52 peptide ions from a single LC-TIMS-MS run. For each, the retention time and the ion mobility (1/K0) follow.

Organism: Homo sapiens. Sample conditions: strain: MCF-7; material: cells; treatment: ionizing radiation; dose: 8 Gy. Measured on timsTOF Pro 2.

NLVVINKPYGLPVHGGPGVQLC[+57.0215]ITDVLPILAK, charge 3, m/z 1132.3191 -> 1/K0 1.181, RT 80.1 min
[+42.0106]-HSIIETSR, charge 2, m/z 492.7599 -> 1/K0 0.835, RT 8.8 min
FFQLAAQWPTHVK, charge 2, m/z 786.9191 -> 1/K0 1.135, RT 49.5 min
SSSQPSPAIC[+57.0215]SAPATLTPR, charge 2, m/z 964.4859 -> 1/K0 1.156, RT 30.8 min
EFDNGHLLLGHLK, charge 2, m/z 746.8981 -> 1/K0 1.055, RT 30.7 min
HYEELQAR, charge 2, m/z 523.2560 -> 1/K0 0.867, RT 3.8 min
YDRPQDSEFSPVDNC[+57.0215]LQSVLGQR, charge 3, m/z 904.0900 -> 1/K0 0.967, RT 58.1 min
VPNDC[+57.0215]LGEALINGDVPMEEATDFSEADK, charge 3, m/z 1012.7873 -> 1/K0 1.065, RT 75.1 min
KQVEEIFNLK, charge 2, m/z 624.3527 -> 1/K0 0.968, RT 27.5 min
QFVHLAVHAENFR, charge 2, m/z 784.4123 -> 1/K0 1.106, RT 25.4 min
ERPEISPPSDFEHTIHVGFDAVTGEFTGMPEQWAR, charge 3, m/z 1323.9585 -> 1/K0 1.150, RT 77.7 min
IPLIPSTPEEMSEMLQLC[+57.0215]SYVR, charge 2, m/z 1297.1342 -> 1/K0 1.345, RT 84.8 min
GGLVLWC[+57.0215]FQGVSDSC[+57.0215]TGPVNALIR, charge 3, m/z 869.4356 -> 1/K0 1.032, RT 81.0 min
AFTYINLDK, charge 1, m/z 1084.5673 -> 1/K0 1.202, RT 36.0 min
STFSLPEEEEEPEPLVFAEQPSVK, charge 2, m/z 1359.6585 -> 1/K0 1.350, RT 70.2 min
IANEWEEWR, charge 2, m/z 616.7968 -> 1/K0 0.913, RT 35.1 min
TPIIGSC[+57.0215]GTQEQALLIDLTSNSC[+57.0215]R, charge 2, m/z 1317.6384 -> 1/K0 1.341, RT 70.7 min
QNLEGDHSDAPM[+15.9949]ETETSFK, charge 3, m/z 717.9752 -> 1/K0 0.886, RT 14.0 min
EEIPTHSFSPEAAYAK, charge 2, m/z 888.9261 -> 1/K0 1.137, RT 26.8 min
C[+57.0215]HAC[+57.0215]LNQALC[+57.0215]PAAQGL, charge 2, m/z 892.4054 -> 1/K0 1.108, RT 37.3 min
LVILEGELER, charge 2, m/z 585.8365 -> 1/K0 0.917, RT 43.0 min
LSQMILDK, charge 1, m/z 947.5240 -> 1/K0 1.193, RT 20.8 min
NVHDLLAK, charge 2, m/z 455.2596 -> 1/K0 0.825, RT 9.0 min
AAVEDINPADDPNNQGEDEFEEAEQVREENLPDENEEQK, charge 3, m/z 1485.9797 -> 1/K0 1.174, RT 48.8 min
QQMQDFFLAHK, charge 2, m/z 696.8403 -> 1/K0 1.008, RT 32.5 min
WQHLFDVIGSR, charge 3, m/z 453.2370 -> 1/K0 0.775, RT 45.5 min
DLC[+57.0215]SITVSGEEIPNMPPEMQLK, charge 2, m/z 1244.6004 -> 1/K0 1.302, RT 72.0 min
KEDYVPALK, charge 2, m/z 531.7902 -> 1/K0 0.929, RT 13.2 min
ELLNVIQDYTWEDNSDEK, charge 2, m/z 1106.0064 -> 1/K0 1.238, RT 67.4 min
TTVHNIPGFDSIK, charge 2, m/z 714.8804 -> 1/K0 1.011, RT 29.6 min
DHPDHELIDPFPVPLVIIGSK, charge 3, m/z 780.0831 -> 1/K0 0.961, RT 79.4 min
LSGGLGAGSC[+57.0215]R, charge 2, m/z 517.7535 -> 1/K0 0.840, RT 6.8 min
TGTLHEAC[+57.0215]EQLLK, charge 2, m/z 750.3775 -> 1/K0 1.041, RT 20.3 min
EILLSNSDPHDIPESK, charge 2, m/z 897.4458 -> 1/K0 1.119, RT 26.8 min
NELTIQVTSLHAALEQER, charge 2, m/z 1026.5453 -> 1/K0 1.265, RT 50.4 min
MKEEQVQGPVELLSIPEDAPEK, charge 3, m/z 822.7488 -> 1/K0 0.963, RT 54.7 min
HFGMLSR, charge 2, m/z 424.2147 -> 1/K0 0.799, RT 9.7 min
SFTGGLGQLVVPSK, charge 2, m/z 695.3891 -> 1/K0 0.987, RT 48.9 min
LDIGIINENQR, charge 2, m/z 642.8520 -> 1/K0 0.967, RT 45.6 min
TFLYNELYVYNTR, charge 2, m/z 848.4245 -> 1/K0 1.118, RT 56.9 min
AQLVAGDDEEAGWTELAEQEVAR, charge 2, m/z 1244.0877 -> 1/K0 1.285, RT 63.3 min
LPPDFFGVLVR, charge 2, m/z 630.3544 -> 1/K0 0.939, RT 74.3 min
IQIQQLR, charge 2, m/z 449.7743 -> 1/K0 0.808, RT 21.8 min
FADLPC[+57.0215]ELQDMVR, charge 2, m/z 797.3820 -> 1/K0 1.049, RT 63.5 min
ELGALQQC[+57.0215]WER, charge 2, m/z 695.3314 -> 1/K0 0.975, RT 33.4 min
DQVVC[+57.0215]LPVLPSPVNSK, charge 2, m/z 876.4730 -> 1/K0 1.111, RT 62.2 min
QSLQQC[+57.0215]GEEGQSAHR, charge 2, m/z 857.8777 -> 1/K0 1.052, RT 4.1 min
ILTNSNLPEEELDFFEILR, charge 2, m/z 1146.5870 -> 1/K0 1.266, RT 85.7 min
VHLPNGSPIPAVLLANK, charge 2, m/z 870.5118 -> 1/K0 1.149, RT 53.4 min
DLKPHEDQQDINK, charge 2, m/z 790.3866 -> 1/K0 1.038, RT 5.8 min
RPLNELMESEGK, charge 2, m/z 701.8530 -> 1/K0 0.990, RT 15.4 min
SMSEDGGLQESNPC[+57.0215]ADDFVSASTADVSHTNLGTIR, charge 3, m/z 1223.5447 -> 1/K0 1.104, RT 54.5 min